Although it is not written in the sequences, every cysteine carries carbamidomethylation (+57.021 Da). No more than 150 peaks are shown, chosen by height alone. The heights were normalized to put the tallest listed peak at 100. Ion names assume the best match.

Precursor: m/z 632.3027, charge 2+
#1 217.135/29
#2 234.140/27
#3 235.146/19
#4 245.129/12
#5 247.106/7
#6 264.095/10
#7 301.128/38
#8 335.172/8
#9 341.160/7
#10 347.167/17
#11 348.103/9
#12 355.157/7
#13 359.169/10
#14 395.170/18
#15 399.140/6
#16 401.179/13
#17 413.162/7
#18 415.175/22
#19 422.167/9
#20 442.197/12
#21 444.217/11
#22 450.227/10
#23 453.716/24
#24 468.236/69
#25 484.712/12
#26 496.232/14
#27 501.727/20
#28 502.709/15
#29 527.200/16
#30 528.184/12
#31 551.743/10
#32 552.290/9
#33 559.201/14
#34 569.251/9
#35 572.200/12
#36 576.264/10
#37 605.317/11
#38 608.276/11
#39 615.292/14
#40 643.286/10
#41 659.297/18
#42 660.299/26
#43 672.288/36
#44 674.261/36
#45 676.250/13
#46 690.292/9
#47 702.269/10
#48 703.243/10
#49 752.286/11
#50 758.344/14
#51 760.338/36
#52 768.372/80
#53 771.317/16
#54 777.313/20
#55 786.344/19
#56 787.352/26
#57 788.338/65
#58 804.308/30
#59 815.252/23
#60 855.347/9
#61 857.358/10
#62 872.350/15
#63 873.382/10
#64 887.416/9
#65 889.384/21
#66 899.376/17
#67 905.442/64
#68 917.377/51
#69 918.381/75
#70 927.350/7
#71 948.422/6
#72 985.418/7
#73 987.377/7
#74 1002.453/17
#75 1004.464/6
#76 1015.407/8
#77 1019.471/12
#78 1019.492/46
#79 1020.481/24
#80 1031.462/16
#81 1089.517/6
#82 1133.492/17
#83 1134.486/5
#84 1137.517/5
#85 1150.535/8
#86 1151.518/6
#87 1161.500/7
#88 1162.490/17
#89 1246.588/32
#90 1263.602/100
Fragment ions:
  234.14 y2 +SK
  605.32 y5 +EEI
  768.37 y6 +Y
  905.44 y7 +H
  1019.47 y8 +N
  1150.54 y9 +M
  245.13 b2 +LM
  359.17 b3 +N
  496.23 b4 +H
  659.30 b5 +Y
  788.34 b6 +E
  917.38 b7 +E
  887.42 y7-H2O
  444.22 y7-H2O++
  1002.45 y8-NH3
  501.73 y8-NH3++
  1133.49 y9-NH3
  341.16 b3-H2O
  771.32 b6-NH3
  899.38 b7-H2O
  217.14 a2
  468.24 a4
  760.34 a6
  889.38 a7
  1263.60 precursor
  1134.49 y9-NH3 13C
Peptide call: LMNHYEEISK
Conf.: very strong
Modifications: none; Formula: C55H86N14O18S; Precursor error: -4.5 ppm; Cleavages seen: 8 of 9; Observed mass: 1262.591 Da; Residues the ladder does not order: S9-K10

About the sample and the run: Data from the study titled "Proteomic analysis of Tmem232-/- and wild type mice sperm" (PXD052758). Taxonomy: Mus musculus. The sample: material: sperm from caudal epididymis; time: 8 weeks old; multiplexed genotypes: Tmem232 knockout and wild type. Proteins were cut into peptides with trypsin. Spectra from timsTOF Pro. These are deconvoluted peaks, so an ion of higher charge, the precursor included, can appear at its 1+ m/z.